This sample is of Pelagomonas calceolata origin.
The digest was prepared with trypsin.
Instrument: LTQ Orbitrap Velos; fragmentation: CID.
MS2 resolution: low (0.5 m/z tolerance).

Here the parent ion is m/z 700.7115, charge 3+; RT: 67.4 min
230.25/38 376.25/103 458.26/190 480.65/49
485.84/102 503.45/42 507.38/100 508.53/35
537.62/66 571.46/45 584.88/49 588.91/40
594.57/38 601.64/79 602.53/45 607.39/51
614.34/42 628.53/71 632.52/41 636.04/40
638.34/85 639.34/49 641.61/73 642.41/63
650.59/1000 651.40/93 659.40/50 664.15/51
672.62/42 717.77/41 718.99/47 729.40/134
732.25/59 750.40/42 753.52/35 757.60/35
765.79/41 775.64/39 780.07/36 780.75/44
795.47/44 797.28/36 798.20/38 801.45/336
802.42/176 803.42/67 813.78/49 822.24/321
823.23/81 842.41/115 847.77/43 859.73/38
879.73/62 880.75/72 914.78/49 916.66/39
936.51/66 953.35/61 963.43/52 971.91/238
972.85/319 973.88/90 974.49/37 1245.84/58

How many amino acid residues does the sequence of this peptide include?
Its length is 14 residues.

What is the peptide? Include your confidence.
(+229.16)-LDLAGRDLTDYMMK(+229.16)
Confidence: almost certain, 99%
Next best: n/a

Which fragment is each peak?
650.59 b10++, 801.45 y4+, 822.24 y12++, 458.26 b2+, 802.42 y4+ 13C, 376.25 y1+, 485.84 b7++, 507.38 y2+, 638.34 y3+, 571.46 b3+, 508.53 y2+ 13C

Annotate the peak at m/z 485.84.
It is b7++ at m/z 485.84: the first 7 residues (LDLAGRD), charge 2+.

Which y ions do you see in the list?
y1, y2, y3, y4 and y12.

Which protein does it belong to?
Actin (PECAL_3P16930, A0A8J2X2J8), residues 180 to 193 (shared; other genes: 2).